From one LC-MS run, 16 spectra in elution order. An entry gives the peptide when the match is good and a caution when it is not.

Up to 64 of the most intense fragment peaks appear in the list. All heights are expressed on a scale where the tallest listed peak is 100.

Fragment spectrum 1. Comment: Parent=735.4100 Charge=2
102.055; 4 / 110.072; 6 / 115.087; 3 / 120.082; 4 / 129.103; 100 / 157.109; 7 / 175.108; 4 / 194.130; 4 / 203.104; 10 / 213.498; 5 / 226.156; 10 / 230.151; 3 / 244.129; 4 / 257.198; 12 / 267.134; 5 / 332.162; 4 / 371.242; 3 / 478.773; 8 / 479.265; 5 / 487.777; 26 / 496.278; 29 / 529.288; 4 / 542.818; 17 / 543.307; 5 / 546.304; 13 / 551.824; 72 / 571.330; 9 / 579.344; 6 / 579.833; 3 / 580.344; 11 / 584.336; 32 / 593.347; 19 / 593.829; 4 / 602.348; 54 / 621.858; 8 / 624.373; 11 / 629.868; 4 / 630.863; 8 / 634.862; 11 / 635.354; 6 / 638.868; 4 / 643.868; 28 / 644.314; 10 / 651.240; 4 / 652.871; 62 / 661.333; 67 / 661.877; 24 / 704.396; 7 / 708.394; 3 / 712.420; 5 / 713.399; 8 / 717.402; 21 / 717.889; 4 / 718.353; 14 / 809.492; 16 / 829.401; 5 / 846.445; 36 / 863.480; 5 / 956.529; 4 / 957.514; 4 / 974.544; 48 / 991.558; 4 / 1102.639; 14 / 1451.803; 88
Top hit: RFIEDGKKKTTF
Certainty: 99%
Fragment matches: {"551.824": "b9^2+", "661.333": "b5", "652.871": "b11^2+", "602.348": "b10^2+", "974.544": "b8", "846.445": "b7", "496.278": "y4", "643.868": "b11-H2O^2+", "487.777": "b8^2+", "593.347": "b10-H2O^2+", "542.818": "b9-H2O^2+", "809.492": "y7", "1102.639": "b9", "718.353": "b6", "546.304": "b4", "257.198": "int KK", "624.373": "y5", "203.104": "int TT", "478.773": "b8-H2O^2+", "267.134": "y2", "543.307": "b9-NH3^2+", "479.265": "b8-NH3^2+", "593.829": "b10-NH3^2+", "956.529": "b8-H2O", "957.514": "b8-NH3", "102.055": "immonium E", "175.108": "int TT-CO", "120.082": "immonium F", "230.151": "int KT"}

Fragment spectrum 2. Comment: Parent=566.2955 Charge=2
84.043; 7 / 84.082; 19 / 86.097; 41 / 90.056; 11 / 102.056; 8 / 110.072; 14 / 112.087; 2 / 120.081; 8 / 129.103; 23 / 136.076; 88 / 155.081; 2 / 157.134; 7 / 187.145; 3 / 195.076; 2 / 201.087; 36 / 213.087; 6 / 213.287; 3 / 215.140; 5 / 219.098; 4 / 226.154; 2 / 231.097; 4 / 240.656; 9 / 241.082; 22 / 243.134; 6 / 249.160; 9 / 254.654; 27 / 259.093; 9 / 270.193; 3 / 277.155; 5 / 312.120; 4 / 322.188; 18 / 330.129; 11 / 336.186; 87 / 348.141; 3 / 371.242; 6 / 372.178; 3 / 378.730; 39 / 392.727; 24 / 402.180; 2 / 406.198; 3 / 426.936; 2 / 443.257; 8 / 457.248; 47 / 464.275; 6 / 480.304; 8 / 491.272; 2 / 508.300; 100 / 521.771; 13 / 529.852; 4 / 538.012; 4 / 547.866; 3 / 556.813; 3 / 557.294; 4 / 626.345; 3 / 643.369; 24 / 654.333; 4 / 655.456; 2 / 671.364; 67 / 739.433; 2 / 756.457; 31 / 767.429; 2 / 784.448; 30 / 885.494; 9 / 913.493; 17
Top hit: RLTHYIEEA
Certainty: 99%
Fragment matches: {"508.300": "b4", "136.076": "immonium Y", "336.186": "b5^2+", "671.364": "b5", "457.248": "b7^2+", "86.097": "immonium L/I", "201.087": "y2-H2O", "756.457": "a6", "784.448": "b6", "254.654": "b4^2+", "392.727": "b6^2+", "643.369": "a5", "241.082": "int EE-H2O", "913.493": "b7", "110.072": "immonium H", "521.771": "b8^2+", "90.056": "y1", "330.129": "y3-H2O", "249.160": "int YI-CO", "885.494": "a7", "259.093": "int EE", "102.056": "immonium E", "480.304": "a4", "84.043": "immonium E-H2O", "243.134": "int IE", "371.242": "b3", "215.140": "int LT", "277.155": "int YI", "231.097": "int EE-CO", "557.294": "precursor-H2O^2+", "219.098": "y2", "654.333": "b5-NH3", "372.178": "int IEE", "348.141": "y3", "187.145": "int LT-CO", "270.193": "b2", "406.198": "int YIE", "491.272": "b4-NH3", "402.180": "int THY", "767.429": "b6-NH3", "112.087": "immonium R-NH3"}

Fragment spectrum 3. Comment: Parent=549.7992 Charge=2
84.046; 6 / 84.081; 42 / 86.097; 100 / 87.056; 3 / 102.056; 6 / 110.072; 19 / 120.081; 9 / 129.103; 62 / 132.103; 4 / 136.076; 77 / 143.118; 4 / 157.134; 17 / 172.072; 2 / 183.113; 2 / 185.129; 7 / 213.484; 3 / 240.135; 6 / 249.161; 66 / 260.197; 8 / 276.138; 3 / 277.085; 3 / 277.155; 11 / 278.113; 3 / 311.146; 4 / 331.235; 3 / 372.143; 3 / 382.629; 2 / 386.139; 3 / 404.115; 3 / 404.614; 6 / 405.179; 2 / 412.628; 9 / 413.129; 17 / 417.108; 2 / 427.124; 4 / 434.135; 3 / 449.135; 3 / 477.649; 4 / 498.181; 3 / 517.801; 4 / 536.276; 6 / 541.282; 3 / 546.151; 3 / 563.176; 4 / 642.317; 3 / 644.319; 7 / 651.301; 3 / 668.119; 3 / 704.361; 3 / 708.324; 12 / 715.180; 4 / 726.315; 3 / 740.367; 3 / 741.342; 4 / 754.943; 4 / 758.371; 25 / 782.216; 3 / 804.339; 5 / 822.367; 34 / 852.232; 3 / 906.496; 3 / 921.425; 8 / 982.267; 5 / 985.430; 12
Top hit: no confident match
A peptide near this m/z would explain some peaks: IYNGDM(ox)EKI (2+, m/z 549.76): y1 132.103, y2 260.197, b2 277.155, y4 536.276, y5 651.301, y6 708.324, y7 822.367, y8 985.430

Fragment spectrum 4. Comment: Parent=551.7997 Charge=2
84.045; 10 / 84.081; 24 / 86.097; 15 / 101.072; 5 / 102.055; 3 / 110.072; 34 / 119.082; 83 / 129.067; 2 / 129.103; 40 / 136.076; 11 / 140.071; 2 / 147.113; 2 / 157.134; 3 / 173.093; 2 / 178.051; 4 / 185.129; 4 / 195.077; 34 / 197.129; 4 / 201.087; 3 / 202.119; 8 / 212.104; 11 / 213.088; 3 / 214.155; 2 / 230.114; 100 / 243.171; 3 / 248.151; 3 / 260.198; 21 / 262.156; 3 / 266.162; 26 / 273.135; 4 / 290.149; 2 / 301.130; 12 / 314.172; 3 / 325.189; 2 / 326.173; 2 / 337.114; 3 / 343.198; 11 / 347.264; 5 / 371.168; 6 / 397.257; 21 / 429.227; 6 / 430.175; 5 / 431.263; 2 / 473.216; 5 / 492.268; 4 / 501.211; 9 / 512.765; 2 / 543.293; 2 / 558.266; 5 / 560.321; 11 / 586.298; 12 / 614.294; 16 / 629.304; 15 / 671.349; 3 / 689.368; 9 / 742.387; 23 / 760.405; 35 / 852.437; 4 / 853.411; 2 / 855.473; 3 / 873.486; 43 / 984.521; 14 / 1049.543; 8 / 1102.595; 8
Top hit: TQLAEYHKL
Certainty: 99%
Fragment matches: {"230.114": "b2", "873.486": "y7", "760.405": "y6", "110.072": "immonium H", "266.162": "int HK", "84.081": "immonium K-NH3", "742.387": "y6-H2O", "397.257": "y3", "260.198": "y2", "86.097": "immonium L/I", "984.521": "y8-NH3", "301.130": "int YH", "343.198": "b3", "212.104": "b2-H2O", "560.321": "y4", "136.076": "immonium Y", "84.045": "immonium E-H2O", "501.211": "int AEYH", "689.368": "y5", "202.119": "a2", "1102.595": "precursor", "429.227": "int YHK", "430.175": "int EYH", "101.072": "immonium Q", "558.266": "int EYHK", "492.268": "y8-H2O^2+", "185.129": "int LA", "273.135": "int YH-CO", "157.134": "int LA-CO", "314.172": "int LAE", "671.349": "y5-H2O", "855.473": "y7-H2O", "243.171": "y2-NH3", "213.088": "b2-NH3", "201.087": "int AE", "102.055": "immonium E", "325.189": "b3-H2O", "173.093": "int AE-CO", "326.173": "b3-NH3"}

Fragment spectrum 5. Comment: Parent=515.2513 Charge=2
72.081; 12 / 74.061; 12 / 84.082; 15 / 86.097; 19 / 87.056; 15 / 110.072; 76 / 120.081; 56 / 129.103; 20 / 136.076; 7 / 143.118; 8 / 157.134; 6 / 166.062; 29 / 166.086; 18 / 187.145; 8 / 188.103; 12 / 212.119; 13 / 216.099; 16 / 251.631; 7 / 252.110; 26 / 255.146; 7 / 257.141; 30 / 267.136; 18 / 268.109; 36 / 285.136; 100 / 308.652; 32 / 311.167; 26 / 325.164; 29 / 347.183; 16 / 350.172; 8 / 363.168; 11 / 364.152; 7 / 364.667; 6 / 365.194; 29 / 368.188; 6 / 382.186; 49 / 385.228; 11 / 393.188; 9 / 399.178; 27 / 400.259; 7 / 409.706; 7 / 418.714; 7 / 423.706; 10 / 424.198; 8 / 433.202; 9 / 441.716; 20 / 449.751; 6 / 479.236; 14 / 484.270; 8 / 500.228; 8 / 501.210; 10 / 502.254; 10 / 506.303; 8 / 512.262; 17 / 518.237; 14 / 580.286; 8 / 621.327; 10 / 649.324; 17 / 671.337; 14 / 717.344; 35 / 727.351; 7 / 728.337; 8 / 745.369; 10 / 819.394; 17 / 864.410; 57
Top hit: FHNIHNTF
Certainty: 99%
Fragment matches: {"285.136": "b2", "110.072": "immonium H", "864.410": "b7", "120.081": "immonium F", "382.186": "b6^2+", "257.141": "a2", "325.164": "b5^2+", "365.194": "int HNI", "399.178": "b3", "252.110": "int HN", "441.716": "y7^2+", "86.097": "immonium L/I", "267.136": "y2", "166.086": "y1", "512.262": "b4", "649.324": "b5", "216.099": "int NT", "87.056": "immonium N", "518.237": "y4", "479.236": "int NIHN", "188.103": "int NT-CO", "74.061": "immonium T", "363.168": "y3-H2O", "621.327": "a5", "423.706": "b7-H2O^2+", "502.254": "int HNIH", "501.210": "y4-NH3", "745.369": "y6", "433.202": "y7-NH3^2+", "728.337": "y6-NH3", "484.270": "a4", "424.198": "b7-NH3^2+", "500.228": "y4-H2O", "727.351": "y6-H2O", "364.152": "y3-NH3"}

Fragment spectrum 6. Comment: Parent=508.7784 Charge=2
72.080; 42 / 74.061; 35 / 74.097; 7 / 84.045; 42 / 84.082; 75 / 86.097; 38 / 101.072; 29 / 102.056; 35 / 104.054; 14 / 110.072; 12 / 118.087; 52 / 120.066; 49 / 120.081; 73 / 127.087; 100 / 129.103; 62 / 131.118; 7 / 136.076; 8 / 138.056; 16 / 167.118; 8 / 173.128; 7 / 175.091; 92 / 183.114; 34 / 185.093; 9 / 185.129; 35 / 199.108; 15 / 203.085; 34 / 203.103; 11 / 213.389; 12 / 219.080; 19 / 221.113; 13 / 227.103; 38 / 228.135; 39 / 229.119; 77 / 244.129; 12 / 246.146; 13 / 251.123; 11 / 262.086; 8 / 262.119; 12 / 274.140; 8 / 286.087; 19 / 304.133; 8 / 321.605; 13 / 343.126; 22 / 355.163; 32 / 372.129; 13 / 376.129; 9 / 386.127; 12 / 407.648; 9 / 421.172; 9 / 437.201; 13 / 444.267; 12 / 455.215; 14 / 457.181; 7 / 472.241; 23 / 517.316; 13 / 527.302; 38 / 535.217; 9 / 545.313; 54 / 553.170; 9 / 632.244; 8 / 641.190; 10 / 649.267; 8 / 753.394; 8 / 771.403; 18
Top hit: KIMATPEQV
Certainty: 99%
Fragment matches: {"229.119": "y2-NH3", "84.082": "immonium K-NH3", "545.313": "b5", "118.087": "y1", "72.080": "immonium V", "84.045": "immonium E-H2O", "228.135": "y2-H2O", "527.302": "b5-H2O", "86.097": "immonium L/I", "102.056": "immonium E", "74.061": "immonium T", "355.163": "int PEQ", "101.072": "immonium Q", "472.241": "y4", "771.403": "b7", "455.215": "y4-NH3", "104.054": "immonium M", "517.316": "a5", "246.146": "y2", "444.267": "b4", "753.394": "b7-H2O", "304.133": "int MAT"}

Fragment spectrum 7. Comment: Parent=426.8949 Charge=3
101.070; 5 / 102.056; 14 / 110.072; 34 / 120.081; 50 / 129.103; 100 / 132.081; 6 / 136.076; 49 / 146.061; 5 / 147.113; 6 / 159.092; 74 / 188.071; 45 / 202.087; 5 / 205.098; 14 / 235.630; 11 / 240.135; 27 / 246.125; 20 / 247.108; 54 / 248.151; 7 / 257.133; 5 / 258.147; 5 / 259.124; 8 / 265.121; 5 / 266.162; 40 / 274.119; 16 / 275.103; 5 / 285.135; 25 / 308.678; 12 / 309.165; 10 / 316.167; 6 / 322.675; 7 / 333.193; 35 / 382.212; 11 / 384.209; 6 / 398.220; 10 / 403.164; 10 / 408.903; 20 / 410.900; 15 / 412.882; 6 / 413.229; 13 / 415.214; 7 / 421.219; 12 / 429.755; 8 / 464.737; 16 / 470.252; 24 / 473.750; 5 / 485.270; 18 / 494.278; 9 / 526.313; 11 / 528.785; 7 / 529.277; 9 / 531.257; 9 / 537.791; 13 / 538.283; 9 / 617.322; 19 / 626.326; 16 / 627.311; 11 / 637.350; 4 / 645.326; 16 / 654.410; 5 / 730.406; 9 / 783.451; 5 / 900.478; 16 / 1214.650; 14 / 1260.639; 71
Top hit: QYEKLFHKW
Certainty: 99%
Fragment matches: {"159.092": "immonium W", "120.081": "immonium F", "136.076": "immonium Y", "266.162": "int HK", "333.193": "y2", "110.072": "immonium H", "240.135": "int EK-H2O", "285.135": "int FH", "470.252": "y3", "617.322": "y4", "485.270": "y7-H2O^2+", "645.326": "b5-NH3", "464.737": "b7-H2O^2+", "274.119": "b2-H2O", "102.056": "immonium E", "205.098": "y1", "537.791": "b8^2+", "413.229": "int FHK", "421.219": "precursor-NH3^3+", "526.313": "int KLFH", "235.630": "y3^2+", "398.220": "int LFH", "309.165": "y4^2+", "403.164": "b3-H2O", "531.257": "b4-H2O", "494.278": "y7^2+", "529.277": "b8-NH3^2+", "730.406": "y5", "429.755": "y6^2+", "528.785": "b8-H2O^2+", "322.675": "b5-H2O^2+", "384.209": "y8^3+", "316.167": "y2-NH3", "275.103": "b2-NH3", "258.147": "int EK", "101.070": "a1", "473.750": "b7^2+"}

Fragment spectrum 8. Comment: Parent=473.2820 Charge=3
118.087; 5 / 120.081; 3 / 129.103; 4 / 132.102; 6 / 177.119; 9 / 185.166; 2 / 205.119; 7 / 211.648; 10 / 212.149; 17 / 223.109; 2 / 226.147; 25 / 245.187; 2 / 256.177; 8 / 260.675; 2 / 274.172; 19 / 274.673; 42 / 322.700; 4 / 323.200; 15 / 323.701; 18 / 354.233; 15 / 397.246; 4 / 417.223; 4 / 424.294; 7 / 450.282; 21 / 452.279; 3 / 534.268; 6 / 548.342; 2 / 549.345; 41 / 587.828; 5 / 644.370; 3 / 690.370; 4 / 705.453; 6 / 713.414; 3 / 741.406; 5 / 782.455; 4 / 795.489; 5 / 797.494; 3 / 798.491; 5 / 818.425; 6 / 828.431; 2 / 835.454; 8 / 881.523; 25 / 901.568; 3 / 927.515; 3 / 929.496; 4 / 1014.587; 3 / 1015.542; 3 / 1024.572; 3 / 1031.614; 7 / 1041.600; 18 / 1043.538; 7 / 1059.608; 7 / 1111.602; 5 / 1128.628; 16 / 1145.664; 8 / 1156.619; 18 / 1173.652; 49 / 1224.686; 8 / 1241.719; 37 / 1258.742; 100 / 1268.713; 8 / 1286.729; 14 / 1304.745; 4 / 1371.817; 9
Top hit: RYVDRQKLNLL
Certainty: 99%
Fragment matches: {"1258.742": "a10", "1173.652": "b9", "1156.619": "b9-NH3", "1041.600": "b8-H2O", "1286.729": "b10", "1145.664": "a9", "1059.608": "b8", "1031.614": "a8", "818.425": "b6", "534.268": "b4", "132.102": "y1", "690.370": "b5", "929.496": "b7-NH3", "245.187": "y2"}

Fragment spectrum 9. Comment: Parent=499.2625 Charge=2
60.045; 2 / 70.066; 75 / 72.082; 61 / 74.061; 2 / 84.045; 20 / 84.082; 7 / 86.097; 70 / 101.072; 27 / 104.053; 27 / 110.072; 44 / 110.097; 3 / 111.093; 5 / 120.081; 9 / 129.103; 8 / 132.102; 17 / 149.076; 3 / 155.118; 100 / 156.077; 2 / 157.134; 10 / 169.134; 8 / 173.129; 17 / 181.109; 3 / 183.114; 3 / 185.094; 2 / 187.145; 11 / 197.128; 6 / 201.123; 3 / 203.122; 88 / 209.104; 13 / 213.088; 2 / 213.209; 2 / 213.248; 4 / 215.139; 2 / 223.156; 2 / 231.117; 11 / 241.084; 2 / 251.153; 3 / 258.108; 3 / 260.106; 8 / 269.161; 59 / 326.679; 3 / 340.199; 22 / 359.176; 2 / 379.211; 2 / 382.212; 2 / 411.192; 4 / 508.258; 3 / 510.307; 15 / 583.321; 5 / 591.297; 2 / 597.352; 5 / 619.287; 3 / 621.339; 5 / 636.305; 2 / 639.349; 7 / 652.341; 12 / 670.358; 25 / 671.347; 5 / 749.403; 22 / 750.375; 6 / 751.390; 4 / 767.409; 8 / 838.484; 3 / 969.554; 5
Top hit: VMQEGLAHI
Certainty: 99%
Fragment matches: {"203.122": "a2", "86.097": "immonium L/I", "72.082": "immonium V", "269.161": "y2", "110.072": "immonium H", "101.072": "immonium Q", "104.053": "immonium M", "340.199": "y3", "749.403": "y7-H2O", "84.045": "immonium E-H2O", "132.102": "y1", "510.307": "y5", "209.104": "int AH", "231.117": "b2", "767.409": "y7", "260.106": "int MQ", "639.349": "y6", "750.375": "y7-NH3", "621.339": "y6-H2O", "258.108": "int QE", "181.109": "int AH-CO", "251.153": "y2-H2O", "359.176": "b3", "379.211": "int GLAH"}

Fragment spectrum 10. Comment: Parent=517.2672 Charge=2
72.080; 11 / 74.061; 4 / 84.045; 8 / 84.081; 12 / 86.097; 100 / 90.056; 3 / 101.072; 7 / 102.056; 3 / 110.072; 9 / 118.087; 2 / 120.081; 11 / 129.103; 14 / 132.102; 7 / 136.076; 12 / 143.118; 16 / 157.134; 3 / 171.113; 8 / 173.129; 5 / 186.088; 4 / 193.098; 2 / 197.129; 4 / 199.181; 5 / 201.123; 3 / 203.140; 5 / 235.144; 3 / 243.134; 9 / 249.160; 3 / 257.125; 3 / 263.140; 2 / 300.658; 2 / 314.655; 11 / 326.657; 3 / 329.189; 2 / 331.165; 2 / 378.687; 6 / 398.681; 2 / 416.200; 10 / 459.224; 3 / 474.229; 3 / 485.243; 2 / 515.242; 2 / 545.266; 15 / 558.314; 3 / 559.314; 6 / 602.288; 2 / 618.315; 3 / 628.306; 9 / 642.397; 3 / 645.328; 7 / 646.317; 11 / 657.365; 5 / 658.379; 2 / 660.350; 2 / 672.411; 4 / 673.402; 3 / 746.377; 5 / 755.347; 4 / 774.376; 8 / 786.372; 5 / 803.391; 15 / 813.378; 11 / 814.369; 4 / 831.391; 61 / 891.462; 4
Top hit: RMWATQGLA
Certainty: 99%
Fragment matches: {"86.097": "immonium L/I", "831.391": "b7", "143.118": "int GL-CO", "545.266": "b4", "314.655": "b5-H2O^2+", "646.317": "b5", "813.378": "b7-H2O", "416.200": "b7^2+", "628.306": "b5-H2O", "84.045": "immonium Q-NH3", "171.113": "int GL", "774.376": "b6", "101.072": "immonium Q", "378.687": "b6-H2O^2+", "203.140": "y2", "746.377": "y7", "814.369": "b7-NH3", "186.088": "int QG", "74.061": "immonium T", "90.056": "y1", "474.229": "b3", "618.315": "a5"}

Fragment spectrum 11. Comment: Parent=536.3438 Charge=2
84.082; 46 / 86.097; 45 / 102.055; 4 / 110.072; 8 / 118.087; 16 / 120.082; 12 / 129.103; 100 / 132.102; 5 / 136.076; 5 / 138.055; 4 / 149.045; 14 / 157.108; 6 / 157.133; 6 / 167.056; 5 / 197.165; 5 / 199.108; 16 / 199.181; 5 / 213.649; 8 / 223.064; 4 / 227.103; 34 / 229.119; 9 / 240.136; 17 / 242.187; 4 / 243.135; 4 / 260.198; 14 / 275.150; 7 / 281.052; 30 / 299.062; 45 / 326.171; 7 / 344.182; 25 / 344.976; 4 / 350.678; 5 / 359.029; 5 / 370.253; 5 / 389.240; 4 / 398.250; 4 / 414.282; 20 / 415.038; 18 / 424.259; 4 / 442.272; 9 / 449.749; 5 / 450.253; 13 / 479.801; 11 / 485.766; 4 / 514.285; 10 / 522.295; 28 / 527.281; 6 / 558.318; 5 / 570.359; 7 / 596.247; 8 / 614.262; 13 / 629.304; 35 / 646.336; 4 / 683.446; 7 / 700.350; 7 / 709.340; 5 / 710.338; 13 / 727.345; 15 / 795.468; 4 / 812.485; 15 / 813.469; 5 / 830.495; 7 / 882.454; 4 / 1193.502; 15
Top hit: KLQTVLEKI
Certainty: 75%
Next best: KLKAELEKL, 10%
Fragment matches, taking the likeliest candidate: {"84.082": "immonium K-NH3", "86.097": "immonium L/I", "812.485": "b7", "260.198": "y2", "830.495": "y7", "570.359": "b5", "683.446": "b6", "132.102": "y1", "813.469": "y7-NH3", "795.468": "b7-NH3", "242.187": "b2", "102.055": "immonium E", "389.240": "y3"}

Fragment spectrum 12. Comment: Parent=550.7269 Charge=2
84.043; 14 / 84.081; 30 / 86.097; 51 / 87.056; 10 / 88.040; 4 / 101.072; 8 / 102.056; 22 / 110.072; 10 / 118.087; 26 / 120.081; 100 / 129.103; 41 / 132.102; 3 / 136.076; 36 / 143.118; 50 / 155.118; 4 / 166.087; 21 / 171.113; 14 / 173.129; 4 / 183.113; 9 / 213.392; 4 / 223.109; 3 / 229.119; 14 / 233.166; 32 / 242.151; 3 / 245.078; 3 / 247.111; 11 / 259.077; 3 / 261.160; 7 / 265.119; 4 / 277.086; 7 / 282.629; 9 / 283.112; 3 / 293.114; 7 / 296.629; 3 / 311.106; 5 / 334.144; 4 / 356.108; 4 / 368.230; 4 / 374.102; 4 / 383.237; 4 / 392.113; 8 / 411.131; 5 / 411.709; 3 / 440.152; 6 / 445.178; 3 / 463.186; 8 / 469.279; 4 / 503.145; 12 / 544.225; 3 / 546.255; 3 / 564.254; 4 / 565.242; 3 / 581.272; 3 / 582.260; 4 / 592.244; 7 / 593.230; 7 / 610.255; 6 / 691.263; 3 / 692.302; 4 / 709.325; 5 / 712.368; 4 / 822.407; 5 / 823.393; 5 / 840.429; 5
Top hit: GLEDEM(ox)YEV
Certainty: 95%
Fragment matches: {"86.097": "immonium L/I", "143.118": "a2", "136.076": "immonium Y", "118.087": "y1", "102.056": "immonium E", "171.113": "b2", "229.119": "y2-H2O", "392.113": "int DEM(ox)", "440.152": "int EM(ox)Y", "374.102": "int DEM(ox)-H2O", "88.040": "immonium D", "691.263": "b6", "544.225": "b5"}

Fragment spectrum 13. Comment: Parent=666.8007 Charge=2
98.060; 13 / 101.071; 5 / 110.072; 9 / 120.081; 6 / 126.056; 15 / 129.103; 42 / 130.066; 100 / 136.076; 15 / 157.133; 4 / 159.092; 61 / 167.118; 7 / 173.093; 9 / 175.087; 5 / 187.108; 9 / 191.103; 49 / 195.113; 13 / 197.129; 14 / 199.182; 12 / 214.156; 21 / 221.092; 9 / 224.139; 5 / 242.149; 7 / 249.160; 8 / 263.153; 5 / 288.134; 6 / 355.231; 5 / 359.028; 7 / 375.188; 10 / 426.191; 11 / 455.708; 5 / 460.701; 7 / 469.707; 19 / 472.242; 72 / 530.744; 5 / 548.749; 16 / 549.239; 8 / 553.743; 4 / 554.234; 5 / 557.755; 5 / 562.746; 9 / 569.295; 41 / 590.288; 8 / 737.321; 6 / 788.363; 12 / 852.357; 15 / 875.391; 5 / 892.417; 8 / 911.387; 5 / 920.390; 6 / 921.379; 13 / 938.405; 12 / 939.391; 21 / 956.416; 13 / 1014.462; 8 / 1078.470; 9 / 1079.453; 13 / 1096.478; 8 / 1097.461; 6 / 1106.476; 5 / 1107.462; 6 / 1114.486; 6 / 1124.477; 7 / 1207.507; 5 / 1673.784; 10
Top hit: QLLDHM(ox)DSWTA
Certainty: 90%
Fragment matches: {"159.092": "immonium W", "191.103": "y2", "939.391": "b8-NH3", "214.156": "a2", "469.707": "b8-H2O^2+", "852.357": "b7-NH3", "956.416": "b8", "938.405": "b8-H2O", "426.191": "b7-H2O^2+", "562.746": "b9-H2O^2+", "110.072": "immonium H", "173.093": "y2-H2O", "590.288": "b5-NH3", "892.417": "b8-CH4SO", "1124.477": "b9-H2O", "242.149": "b2", "737.321": "b6-NH3", "101.071": "a1", "355.231": "b3", "224.139": "b2-H2O"}

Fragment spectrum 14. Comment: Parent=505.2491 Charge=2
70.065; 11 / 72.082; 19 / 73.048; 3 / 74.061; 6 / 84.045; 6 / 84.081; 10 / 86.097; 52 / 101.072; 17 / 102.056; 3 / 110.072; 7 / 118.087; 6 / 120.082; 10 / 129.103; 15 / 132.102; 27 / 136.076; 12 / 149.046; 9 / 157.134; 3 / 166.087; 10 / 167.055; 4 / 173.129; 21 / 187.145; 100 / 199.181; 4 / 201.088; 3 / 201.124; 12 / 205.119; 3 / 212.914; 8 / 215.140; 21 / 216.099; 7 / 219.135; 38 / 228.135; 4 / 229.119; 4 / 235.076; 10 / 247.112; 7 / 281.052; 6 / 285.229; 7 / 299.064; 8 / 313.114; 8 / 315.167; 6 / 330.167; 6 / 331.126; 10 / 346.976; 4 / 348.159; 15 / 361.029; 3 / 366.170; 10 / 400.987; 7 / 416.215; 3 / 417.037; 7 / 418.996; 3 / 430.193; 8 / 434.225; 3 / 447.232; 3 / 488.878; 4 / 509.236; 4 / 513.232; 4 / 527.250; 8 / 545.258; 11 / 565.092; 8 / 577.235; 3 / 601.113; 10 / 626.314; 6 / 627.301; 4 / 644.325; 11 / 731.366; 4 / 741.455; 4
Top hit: TLDSQVM(ox)SL
Certainty: 99%
Fragment matches: {"187.145": "a2", "86.097": "immonium L/I", "219.135": "y2", "132.102": "y1", "215.140": "b2", "72.082": "immonium V", "101.072": "immonium Q", "348.159": "y3-H2O", "201.124": "y2-H2O", "644.325": "b6", "545.258": "b5", "331.126": "int DSQ", "366.170": "y3", "235.076": "int M(ox)S", "527.250": "b5-H2O", "313.114": "int DSQ-H2O", "430.193": "int DSQV", "247.112": "int VM(ox)", "216.099": "int SQ", "74.061": "a1", "84.045": "immonium Q-NH3", "330.167": "b3", "626.314": "b6-H2O", "315.167": "int SQV", "229.119": "int LD", "627.301": "b6-NH3", "228.135": "int QV", "447.232": "y4-H2O"}

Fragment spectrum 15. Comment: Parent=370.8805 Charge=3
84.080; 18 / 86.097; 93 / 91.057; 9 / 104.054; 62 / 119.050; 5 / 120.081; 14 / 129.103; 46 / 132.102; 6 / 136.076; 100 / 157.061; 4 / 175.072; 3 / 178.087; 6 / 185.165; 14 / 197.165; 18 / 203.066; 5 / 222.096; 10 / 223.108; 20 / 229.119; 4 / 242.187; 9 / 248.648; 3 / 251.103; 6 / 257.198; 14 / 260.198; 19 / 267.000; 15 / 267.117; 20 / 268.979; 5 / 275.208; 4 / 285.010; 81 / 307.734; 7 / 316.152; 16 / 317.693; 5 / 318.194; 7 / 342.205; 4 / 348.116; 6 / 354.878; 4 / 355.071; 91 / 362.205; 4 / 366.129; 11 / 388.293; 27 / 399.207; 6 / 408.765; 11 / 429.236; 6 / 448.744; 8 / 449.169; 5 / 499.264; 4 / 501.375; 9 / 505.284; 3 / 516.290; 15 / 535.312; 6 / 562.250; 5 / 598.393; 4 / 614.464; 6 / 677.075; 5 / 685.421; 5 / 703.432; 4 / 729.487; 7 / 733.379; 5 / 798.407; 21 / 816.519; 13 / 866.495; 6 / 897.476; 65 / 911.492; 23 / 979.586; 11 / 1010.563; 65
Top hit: MYSDLIKKI
Certainty: 99%
Fragment matches: {"136.076": "immonium Y", "86.097": "immonium L/I", "104.054": "immonium M", "388.293": "y3", "267.117": "a2", "260.198": "y2", "84.080": "immonium K-NH3", "316.152": "int SDL", "816.519": "y7", "408.765": "y7^2+", "979.586": "y8", "366.129": "int YSD", "501.375": "y4", "242.187": "y2-H2O", "729.487": "y6", "307.734": "y5^2+", "132.102": "y1", "429.236": "int SDLI", "614.464": "y5", "342.205": "int DLI"}

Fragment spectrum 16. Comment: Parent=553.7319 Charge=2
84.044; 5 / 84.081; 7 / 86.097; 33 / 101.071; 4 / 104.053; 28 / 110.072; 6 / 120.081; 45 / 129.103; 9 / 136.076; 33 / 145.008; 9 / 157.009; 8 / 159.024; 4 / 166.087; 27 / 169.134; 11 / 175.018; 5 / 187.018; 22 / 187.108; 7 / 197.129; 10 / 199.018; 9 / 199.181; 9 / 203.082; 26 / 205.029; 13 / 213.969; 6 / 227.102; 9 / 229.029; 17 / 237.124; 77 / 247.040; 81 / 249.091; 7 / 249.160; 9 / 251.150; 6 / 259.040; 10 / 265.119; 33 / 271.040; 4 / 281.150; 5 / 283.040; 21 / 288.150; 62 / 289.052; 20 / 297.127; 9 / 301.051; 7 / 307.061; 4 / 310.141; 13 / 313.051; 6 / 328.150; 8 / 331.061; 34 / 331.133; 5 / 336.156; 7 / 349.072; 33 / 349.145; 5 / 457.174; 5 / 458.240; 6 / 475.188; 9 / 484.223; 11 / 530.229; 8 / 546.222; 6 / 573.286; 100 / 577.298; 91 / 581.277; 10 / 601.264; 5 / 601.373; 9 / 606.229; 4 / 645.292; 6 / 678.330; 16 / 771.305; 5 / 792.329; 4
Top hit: TYAPETM(ox)MF
Certainty: 95%
Fragment matches: {"237.124": "a2", "120.081": "immonium F", "265.119": "b2", "136.076": "immonium Y", "104.053": "immonium M", "166.087": "y1", "310.141": "int PET-H2O", "297.127": "y2", "475.188": "int PETM(ox)", "328.150": "int PET", "336.156": "b3", "645.292": "b6-H2O", "771.305": "y6", "84.044": "immonium E-H2O", "606.229": "int PETM(ox)M", "792.329": "b7-H2O"}

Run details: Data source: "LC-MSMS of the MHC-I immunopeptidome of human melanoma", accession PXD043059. Species: Homo sapiens. Recorded for this sample: extract: MHC class I immunoprecipitated peptides. Keep in mind that nobody digested this sample with a protease before measuring it. Tandem mass spectra were obtained on orbitrap.